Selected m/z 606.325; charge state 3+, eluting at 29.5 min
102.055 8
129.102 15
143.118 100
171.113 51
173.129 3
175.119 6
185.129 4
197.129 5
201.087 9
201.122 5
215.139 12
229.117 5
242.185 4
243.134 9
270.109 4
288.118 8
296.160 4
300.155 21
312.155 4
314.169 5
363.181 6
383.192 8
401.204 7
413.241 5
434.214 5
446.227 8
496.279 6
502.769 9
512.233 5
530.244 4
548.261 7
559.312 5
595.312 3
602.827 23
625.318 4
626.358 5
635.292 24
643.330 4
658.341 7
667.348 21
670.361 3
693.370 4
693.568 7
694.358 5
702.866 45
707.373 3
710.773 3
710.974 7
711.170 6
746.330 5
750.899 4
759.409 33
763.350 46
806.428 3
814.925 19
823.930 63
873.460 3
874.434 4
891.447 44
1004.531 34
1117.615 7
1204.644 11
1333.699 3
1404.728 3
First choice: AVELAESILKQSNAGMR, 0.99
Modifications: none
Calculated monoisotopic mass: 1815.9513 Da
Cleavages seen: 15 of 16
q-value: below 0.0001
Protein match: L-glutamate gamma-semialdehyde dehydrogenase (Amuc_2066, B2UPA5)
Location: 27-43
Taxon: Akkermansia muciniphila
Order not shown by the fragments: G15-M16
Ion assignments: 102.055: Imm-E; 143.118: a2+; 171.113: b2+; 173.129: internal SI-CO; 175.119: y1+; 185.129: internal LA; 201.087: internal AE; 201.122: internal SI; 215.139: internal EL-CO; 229.117: internal VE; 242.185: internal LK; 243.134: internal EL; 270.109: internal AES-H2O; 288.118: internal AES; 296.160: internal ELA-H2O; 300.155: b3+; 314.169: internal ELA; 363.181: y3+; 401.204: internal LAES; 413.241: b4+; 434.214: y4+; 446.227: y8++; 502.769: y9++; 548.261: y5+; 559.312: y10++; 595.312: b6-H2O+; 602.827: y11++; 635.292: y6+; 658.341: y12-H2O++; 667.348: y12++; 694.358: y13-NH3++; 702.866: y13++; 746.330: y7-NH3+; 750.899: y14-NH3++; 759.409: y14++; 763.350: y7+; 814.925: y15-H2O++; 823.930: y15++; 873.460: y16++; 891.447: y8+; 1004.531: y9+; 1117.615: y10+; 1204.644: y11+; 1333.699: y12+; 1404.728: y13+

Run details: This one is from Akkermansia muciniphila ATCC BAA-835. Recorded for this sample: strain: MucT (ATCC BAA-835); material: cells; medium: basal medium; treatment: vehicle control; time: 21 h. The protease used was trypsin. Setup: Orbitrap Exploris 480, HCD.